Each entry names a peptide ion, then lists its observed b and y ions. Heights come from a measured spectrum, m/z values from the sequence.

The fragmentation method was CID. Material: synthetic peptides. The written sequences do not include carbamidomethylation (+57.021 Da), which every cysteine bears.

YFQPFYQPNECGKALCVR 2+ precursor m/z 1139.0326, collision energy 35
434.2180: 0.040 [y3] / 439.1976: 0.030 [b3] / 536.2504: 0.070 [b4] / 547.3021: 0.040 [y4] / 618.3392: 0.090 [y5] / 652.3159: 0.040 [y11²⁺]
683.3188: 0.020 [b5] / 746.4341: 0.010 [y6] / 797.8769: 0.050 [y13²⁺] / 803.4556: 0.050 [y7] / 846.3821: 0.080 [b6] / 871.4111: 0.020 [y14²⁺]
919.9374: 1.000 [y15²⁺] / 963.4863: 0.100 [y8] / 974.4407: 0.100 [b7] / 983.9667: 0.050 [y16²⁺] / 1057.5010: 0.030 [y17²⁺] / 1092.5288: 0.030 [y9]
1206.5718: 0.020 [y10] / 1303.6245: 0.810 [y11] / 1314.5790: 0.020 [b10] / 1431.6831: 0.160 [y12] / 1474.6096: 0.010 [b11] / 1594.7465: 0.080 [y13]
1730.7632: 0.010 [b14] / 1838.8677: 0.080 [y15] / 1843.8472: 0.020 [b15]

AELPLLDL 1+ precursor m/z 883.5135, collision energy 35
360.2129: 0.020 [y3] / 411.2238: 0.020 [b4] / 524.3079: 0.190 [b5] / 570.3497: 1.000 [y5] / 637.3920: 0.680 [b6] / 683.4338: 0.200 [y6]
752.4189: 0.370 [b7]

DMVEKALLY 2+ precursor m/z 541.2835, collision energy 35
182.0812: 0.360 [y1] / 247.0747: 0.350 [b2] / 295.1652: 0.260 [y2] / 346.1431: 0.190 [b3] / 408.2493: 0.030 [y3] / 418.2498: 0.140 [y7²⁺]
450.7466: 0.120 [b8²⁺] / 475.1857: 0.090 [b4] / 479.2864: 0.030 [y4] / 483.7701: 0.020 [y8²⁺] / 603.2807: 0.030 [b5] / 607.3813: 0.120 [y5]
674.3178: 0.050 [b6] / 736.4240: 0.530 [y6] / 787.4019: 0.370 [b7] / 835.4924: 0.590 [y7] / 900.4859: 1.000 [b8]

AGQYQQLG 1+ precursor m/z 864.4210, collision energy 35
257.1244: 0.010 [b3] / 420.1878: 0.050 [b4] / 445.2405: 0.020 [y4] / 548.2463: 0.150 [b5] / 608.3038: 0.040 [y5] / 676.3049: 0.300 [b6]
736.3624: 0.020 [y6] / 789.3890: 1.000 [b7]

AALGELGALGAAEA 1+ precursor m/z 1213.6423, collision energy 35
531.2773: 0.010 [y6] / 602.3144: 0.020 [y7] / 612.3351: 0.040 [b7] / 659.3359: 0.020 [y8] / 683.3723: 0.090 [b8] / 772.4199: 0.030 [y9]
796.4564: 0.200 [b9] / 853.4778: 0.170 [b10] / 924.5149: 0.350 [b11] / 958.4840: 0.030 [y11] / 995.5520: 0.320 [b12] / 1071.5681: 0.040 [y12]
1124.5946: 1.000 [b13] / 1142.6052: 0.030 [y13]

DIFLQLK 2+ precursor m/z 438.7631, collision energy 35
229.1183: 0.320 [b2] / 260.1969: 0.030 [y2] / 324.7076: 0.030 [y5²⁺] / 376.1867: 0.070 [b3] / 388.2554: 0.050 [y3] / 489.2708: 0.020 [b4]
501.3395: 0.130 [y4] / 617.3293: 0.020 [b5] / 648.4079: 1.000 [y5] / 730.4134: 0.020 [b6]

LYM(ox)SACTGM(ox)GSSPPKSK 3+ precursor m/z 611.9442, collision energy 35
277.1547: 0.060 [b2] / 278.6763: 0.010 [y5²⁺] / 424.1901: 0.030 [b3] / 496.2475: 0.020 [y10²⁺] / 546.7713: 0.030 [y11²⁺] / 556.3453: 0.040 [y5]
582.2592: 0.020 [b5] / 626.7867: 0.080 [y12²⁺] / 643.3774: 0.020 [y6] / 662.3052: 0.080 [y13²⁺] / 705.8212: 0.420 [y14²⁺] / 742.2899: 0.020 [b6]
779.3389: 1.000 [y15²⁺] / 787.4308: 0.020 [y8] / 860.8706: 0.110 [y16²⁺]

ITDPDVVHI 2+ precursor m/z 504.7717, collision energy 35
215.1390: 0.300 [b2] / 269.1608: 0.030 [y2] / 330.1660: 0.160 [b3] / 340.1923: 0.030 [y6²⁺] / 368.2292: 0.040 [y3] / 397.7058: 0.210 [y7²⁺]
427.2187: 0.020 [b4] / 439.2243: 0.100 [b8²⁺] / 448.2296: 0.050 [y8²⁺] / 467.2976: 0.040 [y4] / 542.2457: 0.010 [b5] / 582.3246: 0.030 [y5]
641.3141: 0.030 [b6] / 679.3774: 0.580 [y6] / 740.3825: 0.020 [b7] / 794.4043: 1.000 [y7] / 877.4414: 0.020 [b8] / 895.4520: 0.140 [y8]

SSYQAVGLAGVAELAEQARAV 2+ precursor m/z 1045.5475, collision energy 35
345.2245: 0.070 [y3] / 416.2616: 0.140 [y4] / 529.2855: 0.020 [y10²⁺] / 537.2303: 0.080 [b5] / 544.3202: 0.130 [y5] / 636.2988: 0.170 [b6]
673.3628: 0.430 [y6] / 693.3203: 0.050 [b7] / 744.3999: 0.520 [y7] / 806.4043: 0.200 [b8] / 857.4839: 0.280 [y8] / 877.4414: 0.420 [b9]
934.4629: 0.110 [b10] / 951.4894: 0.640 [b19²⁺] / 958.5154: 0.070 [y19²⁺] / 986.5266: 0.700 [y9] / 1033.5312: 0.190 [b11] / 1057.5636: 0.690 [y10]
1104.5684: 0.170 [b12] / 1156.6321: 0.250 [y11] / 1213.6536: 1.000 [y12] / 1233.6110: 0.140 [b13] / 1284.6907: 0.660 [y13] / 1346.6951: 0.190 [b14]
1397.7747: 0.110 [y14] / 1417.7322: 0.180 [b15] / 1454.7961: 0.700 [y15] / 1546.7748: 0.150 [b16] / 1553.8646: 0.210 [y16] / 1624.9017: 0.090 [y17]
1674.8334: 0.090 [b17] / 1745.8705: 0.180 [b18]

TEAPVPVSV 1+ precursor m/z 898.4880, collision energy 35
302.1347: 0.030 [b3] / 399.1874: 0.020 [b4] / 401.2395: 1.000 [y4] / 498.2558: 0.300 [b5] / 500.3079: 0.010 [y5] / 595.3086: 0.040 [b6]
597.3607: 0.730 [y6] / 668.3978: 0.390 [y7] / 694.3770: 0.820 [b7] / 781.4091: 0.230 [b8]

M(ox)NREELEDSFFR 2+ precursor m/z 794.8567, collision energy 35
418.1867: 0.010 [b3] / 469.2558: 0.020 [y3] / 547.2293: 0.020 [b4] / 556.2878: 1.000 [y4] / 560.7324: 0.010 [b9²⁺] / 664.3175: 0.040 [y10²⁺]
671.3148: 0.150 [y5] / 676.2719: 0.070 [b5] / 721.3389: 0.020 [y11²⁺] / 800.3574: 0.020 [y6] / 913.4414: 0.150 [y7] / 918.3986: 0.100 [b7]
1033.4255: 0.620 [b8] / 1042.4840: 0.050 [y8] / 1120.4575: 0.020 [b9] / 1171.5266: 0.050 [y9] / 1267.5260: 0.040 [b10] / 1414.5944: 0.050 [b11]

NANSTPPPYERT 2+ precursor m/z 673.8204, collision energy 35
276.1666: 0.070 [y2] / 300.1302: 0.030 [b3] / 381.6927: 0.020 [y6²⁺] / 387.1623: 0.020 [b4] / 405.2092: 0.020 [y3] / 430.2191: 0.030 [y7²⁺]
480.7429: 0.030 [y8²⁺] / 488.2100: 0.130 [b5] / 524.2589: 0.010 [y9²⁺] / 568.2725: 0.220 [y4] / 581.2804: 0.040 [y10²⁺] / 585.2627: 0.100 [b6]
614.2913: 0.490 [b11²⁺] / 616.7990: 0.020 [y11²⁺] / 665.3253: 0.110 [y5] / 762.3781: 0.070 [y6] / 859.4308: 1.000 [y7] / 942.4316: 0.020 [b9]
960.4785: 0.080 [y8] / 1047.5105: 0.030 [y9] / 1071.4741: 0.030 [b10] / 1161.5535: 0.010 [y10]